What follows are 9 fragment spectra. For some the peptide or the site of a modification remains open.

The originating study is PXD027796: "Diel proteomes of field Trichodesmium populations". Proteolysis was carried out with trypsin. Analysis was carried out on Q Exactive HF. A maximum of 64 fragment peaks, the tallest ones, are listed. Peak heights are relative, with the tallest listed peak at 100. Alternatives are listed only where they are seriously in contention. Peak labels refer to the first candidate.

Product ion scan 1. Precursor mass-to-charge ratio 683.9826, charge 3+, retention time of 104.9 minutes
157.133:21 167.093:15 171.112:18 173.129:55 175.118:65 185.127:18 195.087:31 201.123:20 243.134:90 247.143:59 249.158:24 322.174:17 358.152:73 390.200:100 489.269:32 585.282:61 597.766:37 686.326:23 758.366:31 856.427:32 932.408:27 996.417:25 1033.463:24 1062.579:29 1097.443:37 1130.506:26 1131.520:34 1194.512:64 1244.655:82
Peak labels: 175.12 -> y1 +R; 996.42 -> y7; 1097.44 -> y8 +T; 1194.51 -> y9 +P; 597.77 -> y9 2+; 195.09 -> b2 +GH; 358.15 -> b3 +Y; 585.28 -> b5 +LN; 856.43 -> b8 +VTA; 932.41 -> y7-CH4SO; 1033.46 -> y8-CH4SO; 1130.51 -> y9-CH4SO; 167.09 -> a2
Ranking:
- GHYLNVTAPTC[Carbamidomethyl]E[Methyl]EM[Oxidation]LER, probability 15%
- GHYLNVTAPTC[Carbamidomethyl]EE[Methyl]M[Oxidation]LER, probability 15%
- GHYLNVTAPTC[Carbamidomethyl]EEM[Oxidation]LE[Methyl]R, probability 15%
Precursor neutral mass: 2048.926 Da

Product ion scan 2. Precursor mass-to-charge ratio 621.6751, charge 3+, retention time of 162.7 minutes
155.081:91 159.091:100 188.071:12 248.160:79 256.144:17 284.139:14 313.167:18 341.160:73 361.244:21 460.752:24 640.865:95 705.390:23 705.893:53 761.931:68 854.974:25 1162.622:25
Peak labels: no ion series assigned
Ranking: no reliable match
Precursor neutral mass: 1862.003 Da

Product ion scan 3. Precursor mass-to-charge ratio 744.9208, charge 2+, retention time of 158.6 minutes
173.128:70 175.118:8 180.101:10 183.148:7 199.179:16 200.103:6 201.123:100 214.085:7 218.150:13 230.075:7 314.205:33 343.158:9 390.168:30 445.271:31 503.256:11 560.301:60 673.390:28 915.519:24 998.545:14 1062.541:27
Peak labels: 218.15 -> y2 +AK; 445.27 -> y4 +NI; 560.30 -> y5 +N[Deamidated]; 673.39 -> y6 +I; 915.52 -> y8 +EL; 1062.54 -> y9 +M[Oxidation]; 201.12 -> b2 +TV; 314.21 -> b3 +I; 998.55 -> y9-CH4SO; 173.13 -> a2; 230.08 -> int(N[Deamidated]N); 343.16 -> int(IN[Deamidated]N); 390.17 -> int(IM[Oxidation]E)
Ranking:
- TVIIM[Oxidation]ELIN[Deamidated]NIAK, probability 45%
- TVLIM[Oxidation]ELIN[Deamidated]NIAK, probability 45%
- TVIIM[Oxidation]ELINN[Deamidated]IAK, probability 5%
Precursor neutral mass: 1487.827 Da

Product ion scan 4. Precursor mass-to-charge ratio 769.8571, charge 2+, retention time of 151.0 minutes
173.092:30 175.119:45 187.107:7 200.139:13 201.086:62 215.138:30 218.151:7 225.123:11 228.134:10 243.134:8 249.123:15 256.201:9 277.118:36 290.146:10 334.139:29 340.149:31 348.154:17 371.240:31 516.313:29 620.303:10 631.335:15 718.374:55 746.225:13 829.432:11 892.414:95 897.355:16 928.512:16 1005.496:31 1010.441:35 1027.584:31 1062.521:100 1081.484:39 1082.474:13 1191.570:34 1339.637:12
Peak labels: 175.12 -> y1 +R; 290.15 -> y2 +D; 516.31 -> y4 +LI; 631.34 -> y5 +D; 718.37 -> y6 +S; 892.41 -> y7 +C[Propionamide]; 1005.50 -> y8 +L; 1062.52 -> y9 +G; 1191.57 -> y10 +E; 201.09 -> b2 +AE; 348.15 -> b3 +F; 173.09 -> a2; 249.12 -> int(EF-CO); 277.12 -> int(EF); 334.14 -> int(FEG)
Ranking:
- AEFEGLC[Propionamide]SDLIDR, probability 90%
Calculated monoisotopic mass: 1537.7083 Da
Share of listed intensity explained: 63%
Precursor neutral mass: 1537.700 Da
Order not shown by the fragments: A1-E2

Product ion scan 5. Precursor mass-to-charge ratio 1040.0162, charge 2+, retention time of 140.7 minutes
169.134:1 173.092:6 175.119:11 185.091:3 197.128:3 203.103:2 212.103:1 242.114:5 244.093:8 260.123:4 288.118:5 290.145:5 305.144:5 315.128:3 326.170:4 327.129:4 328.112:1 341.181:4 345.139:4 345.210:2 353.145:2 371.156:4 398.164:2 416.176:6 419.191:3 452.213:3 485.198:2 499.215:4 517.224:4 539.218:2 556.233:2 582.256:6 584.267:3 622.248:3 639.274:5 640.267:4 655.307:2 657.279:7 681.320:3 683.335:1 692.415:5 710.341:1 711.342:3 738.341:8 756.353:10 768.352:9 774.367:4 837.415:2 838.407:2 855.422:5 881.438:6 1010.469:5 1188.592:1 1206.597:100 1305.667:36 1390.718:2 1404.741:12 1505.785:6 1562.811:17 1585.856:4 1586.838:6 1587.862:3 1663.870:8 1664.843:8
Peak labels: 175.12 -> y1 +R; 290.15 -> y2 +D; 419.19 -> y3 +E; 582.26 -> y4 +Y; 681.32 -> y5 +V; 768.35 -> y6 +S; 881.44 -> y7 +I; 1010.47 -> y8 +E; 1206.60 -> y10 +PV; 1305.67 -> y11 +V; 1404.74 -> y12 +V; 1505.79 -> y13 +T; 1562.81 -> y14 +G; 1188.59 -> y10-H2O; 556.23 -> b6-NH3; 657.28 -> b7-NH3; 756.35 -> b8-NH3; 855.42 -> b9-NH3; 169.13 -> int(VP-CO); 197.13 -> int(VP); 326.17 -> int(PVE)
Ranking:
- TVDQ[Deamidated]AGTVVPVEISVYEDR with an M+1 precursor, probability 75%
- TVDQAGTVVPVEISVYEDR with an M+2 precursor, probability 10%
Precursor neutral mass: 2078.018 Da (M+1 peak)

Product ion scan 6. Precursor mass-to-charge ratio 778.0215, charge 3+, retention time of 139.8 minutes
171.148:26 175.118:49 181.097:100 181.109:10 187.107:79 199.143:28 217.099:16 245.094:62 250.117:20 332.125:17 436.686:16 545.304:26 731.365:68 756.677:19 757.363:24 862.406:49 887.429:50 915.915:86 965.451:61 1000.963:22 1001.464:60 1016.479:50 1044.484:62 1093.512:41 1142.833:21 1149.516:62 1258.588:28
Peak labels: 175.12 -> y1 +R; 545.30 -> y4 +LQE; 731.37 -> y6 +GE; 862.41 -> y7 +M; 915.92 -> y16 2+; 965.45 -> y17 2+ +V; 1000.96 -> y18 2+ +A; 1044.48 -> y19 2+ +S; 245.09 -> b2 +M[Oxidation]P; 332.13 -> b3 +S; 181.10 -> b2-CH4SO; 217.10 -> a2
Ranking:
- M[Oxidation]PSAVGYQPTLGTEMGELQER + a sodium ion in place of a proton (+21.982 Da) (site open), probability 25%
- MP[Oxidation]SAVGYQPTLGTEMGELQER with a sodium ion in place of a proton (+21.982 Da) (unlocalised), probability 15%
Precursor neutral mass: 2331.043 Da

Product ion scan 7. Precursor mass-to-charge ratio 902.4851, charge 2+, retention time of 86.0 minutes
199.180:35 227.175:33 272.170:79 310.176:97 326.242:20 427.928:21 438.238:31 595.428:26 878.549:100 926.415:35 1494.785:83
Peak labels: 310.18 -> y2 +YK; 438.24 -> y4 +GA; 926.42 -> y9; 227.18 -> b2 +LI; 326.24 -> b3 +V; 595.43 -> b5 +IR; 878.55 -> b8 +PAD; 1494.79 -> b15; 199.18 -> a2
Ranking:
- LIVIRPADGNETSGAYK, probability 90%
Calculated monoisotopic mass: 1802.9527 Da
Share of listed intensity explained: 82%
Precursor neutral mass: 1802.956 Da
Order not shown by the fragments: I4-R5, P6-D8, G9-S13, G14-A15, Y16-K17

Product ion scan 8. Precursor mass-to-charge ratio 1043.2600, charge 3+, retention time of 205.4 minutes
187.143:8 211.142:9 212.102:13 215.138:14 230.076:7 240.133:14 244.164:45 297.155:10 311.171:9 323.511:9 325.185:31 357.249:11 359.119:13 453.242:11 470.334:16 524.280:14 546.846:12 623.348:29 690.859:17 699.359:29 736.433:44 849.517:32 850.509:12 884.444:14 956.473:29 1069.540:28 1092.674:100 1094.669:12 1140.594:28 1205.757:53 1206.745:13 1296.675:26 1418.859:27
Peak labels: no ion series assigned
Ranking: unknown
Precursor neutral mass: 3126.758 Da

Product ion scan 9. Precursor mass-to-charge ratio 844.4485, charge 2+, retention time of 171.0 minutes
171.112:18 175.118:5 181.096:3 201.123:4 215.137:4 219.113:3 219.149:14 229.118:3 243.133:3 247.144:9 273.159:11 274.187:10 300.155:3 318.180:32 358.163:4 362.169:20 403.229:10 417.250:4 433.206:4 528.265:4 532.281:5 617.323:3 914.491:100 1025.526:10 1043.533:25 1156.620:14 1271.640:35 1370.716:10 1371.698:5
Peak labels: no ion series assigned
Ranking: no peptide assigned
Precursor neutral mass: 1686.882 Da